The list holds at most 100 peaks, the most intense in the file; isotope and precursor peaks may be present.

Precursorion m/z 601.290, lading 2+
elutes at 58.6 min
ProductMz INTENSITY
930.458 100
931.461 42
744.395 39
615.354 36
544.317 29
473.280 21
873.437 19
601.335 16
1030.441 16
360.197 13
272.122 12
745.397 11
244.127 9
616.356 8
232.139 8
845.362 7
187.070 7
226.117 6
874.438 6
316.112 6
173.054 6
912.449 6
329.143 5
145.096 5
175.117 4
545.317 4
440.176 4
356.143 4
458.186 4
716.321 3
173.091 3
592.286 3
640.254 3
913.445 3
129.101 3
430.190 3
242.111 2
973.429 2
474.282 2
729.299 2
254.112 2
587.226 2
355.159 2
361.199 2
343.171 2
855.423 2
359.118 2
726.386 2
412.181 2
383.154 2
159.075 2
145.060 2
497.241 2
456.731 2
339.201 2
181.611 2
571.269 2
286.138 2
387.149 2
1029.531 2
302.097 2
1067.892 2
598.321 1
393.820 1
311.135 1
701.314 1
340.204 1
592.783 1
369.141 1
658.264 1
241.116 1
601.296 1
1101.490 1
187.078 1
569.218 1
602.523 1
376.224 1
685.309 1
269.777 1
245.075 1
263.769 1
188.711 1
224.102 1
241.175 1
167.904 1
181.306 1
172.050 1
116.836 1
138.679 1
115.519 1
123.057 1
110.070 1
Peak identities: 145.060 a2; 159.075 internal GE-CO; 173.054 b2; 175.117 y1; 187.070 internal GE; 232.139 y2; 244.127 a3; 254.112 b3-H2O; 272.122 b3; 286.138 internal VGE; 311.135 b4-H2O; 316.112 internal GEE; 329.143 b4; 343.171 y3-NH3; 360.197 y3; 361.199 y3 13C; 387.149 internal GEEA; 430.190 a5; 440.176 b5-H2O; 456.731 y9-H2O++; 458.186 b5; 473.280 y4; 474.282 y4 13C; 544.317 y5; 545.317 y5 13C; 569.218 b6-H2O; 587.226 b6; 592.286 precursor-H2O++; 592.783 precursor-H2O++ 13C; 598.321 y6-NH3; 615.354 y6; 616.356 y6 13C; 640.254 b7-H2O; 658.264 b7; 726.386 y7-H2O; 729.299 b8; 744.395 y7; 745.397 y7 13C; 855.423 y8-H2O; 873.437 y8; 874.438 y8 13C; 912.449 y9-H2O; 913.445 y9-H2O 13C; 930.458 y9; 931.461 y9 13C; 1029.531 y10
Candidate: DGVGEEAAIQGR, probability 0.99
Modifications: none | Bond coverage: 10 of 11 | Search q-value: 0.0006 | Measured neutral mass: 1200.565 Da | Termini: one end was not made by the enzyme | Order not fixed by the main ion series: D1-G2

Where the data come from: Protease used: trypsin. Acquired on Orbitrap Fusion Lumos with HCD.